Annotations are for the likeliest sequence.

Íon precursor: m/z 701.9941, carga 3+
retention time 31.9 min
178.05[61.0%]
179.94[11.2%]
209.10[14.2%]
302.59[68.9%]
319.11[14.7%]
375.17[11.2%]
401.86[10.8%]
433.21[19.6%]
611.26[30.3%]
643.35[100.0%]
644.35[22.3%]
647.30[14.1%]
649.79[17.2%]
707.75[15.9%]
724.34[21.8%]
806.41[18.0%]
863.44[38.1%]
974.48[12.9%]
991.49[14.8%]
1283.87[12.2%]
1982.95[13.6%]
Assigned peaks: y4 = 433.21; y6 = 643.35; y7 = 806.41; y8 = 863.44; y9 = 991.49; b2 = 209.10; b6 = 611.26; b7 = 724.34; b12(2+) = 649.79; y9-NH3 = 974.48
Likeliest peptide: HAAEMAINQM[+15.9949]QGYPIGNSR
Conf.: high
Chemical formula: C87H138N28O29S2
Theoretical neutral mass: 2102.9626 Da
Error: -1.0 ppm
Matched intensity: 53%
Cleavages seen: 8 of 18
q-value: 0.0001
From protein: RRM domain-containing protein (ASPBRDRAFT_137633, A0A1L9U4K3)

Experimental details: Organism of origin: Aspergillus brasiliensis CBS 101740. Sample details: strain: CBS 101740; material: conidia; treatment: untreated control; dose: 0 J/cm2. enzyme=trypsin. The measurements were made on Q Exactive HF.